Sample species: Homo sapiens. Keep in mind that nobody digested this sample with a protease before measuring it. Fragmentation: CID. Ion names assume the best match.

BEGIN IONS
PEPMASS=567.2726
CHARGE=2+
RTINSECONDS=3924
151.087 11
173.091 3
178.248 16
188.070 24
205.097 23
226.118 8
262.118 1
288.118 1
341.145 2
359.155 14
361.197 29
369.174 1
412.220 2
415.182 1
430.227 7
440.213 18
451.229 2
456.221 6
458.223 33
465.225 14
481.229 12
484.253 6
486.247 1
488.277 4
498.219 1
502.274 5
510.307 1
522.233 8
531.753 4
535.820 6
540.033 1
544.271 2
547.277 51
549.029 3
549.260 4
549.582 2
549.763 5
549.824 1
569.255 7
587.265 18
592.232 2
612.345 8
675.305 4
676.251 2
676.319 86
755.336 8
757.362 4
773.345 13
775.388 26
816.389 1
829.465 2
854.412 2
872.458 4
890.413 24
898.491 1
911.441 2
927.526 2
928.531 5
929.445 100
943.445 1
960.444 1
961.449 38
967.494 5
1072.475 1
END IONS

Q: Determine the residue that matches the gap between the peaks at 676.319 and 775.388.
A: The gap is 99.069, which matches valine (V), residue mass 99.068.

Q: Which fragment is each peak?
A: 205.097 -> y1 +W | 361.197 -> y2 +R | 547.277 -> y3 +W | 676.319 -> y4 +E | 775.388 -> y5 +V | 890.413 -> y6 +D | 961.449 -> y7 +A | 481.229 -> y7^2 | 531.753 -> y8^2 +T | 173.091 -> b2 +AT | 359.155 -> b4 +AD | 458.223 -> b5 +V | 587.265 -> b6 +E | 773.345 -> b7 +W | 929.445 -> b8 +R | 465.225 -> b8^2 | 943.445 -> y7-H2O | 226.118 -> b3-H2O | 341.145 -> b4-H2O | 440.213 -> b5-H2O | 569.255 -> b6-H2O | 755.336 -> b7-H2O | 911.441 -> b8-H2O | 456.221 -> b8-H2O^2 | 430.227 -> a5 | 288.118 -> TAD internal | 415.182 -> ADVE internal

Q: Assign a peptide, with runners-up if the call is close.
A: ATADVEWRW
Match probability: 99%
Alternatives: none in contention

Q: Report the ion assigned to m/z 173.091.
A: What appears at m/z 173.091 is b2, namely the first 2 residues (AT), charge 1+.

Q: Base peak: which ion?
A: The peak at m/z 929.445 is the ion b8, which here means the first 8 residues (ATADVEWR), charge 1+.

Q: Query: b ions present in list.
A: b2, b4, b5, b6, b7 and b8.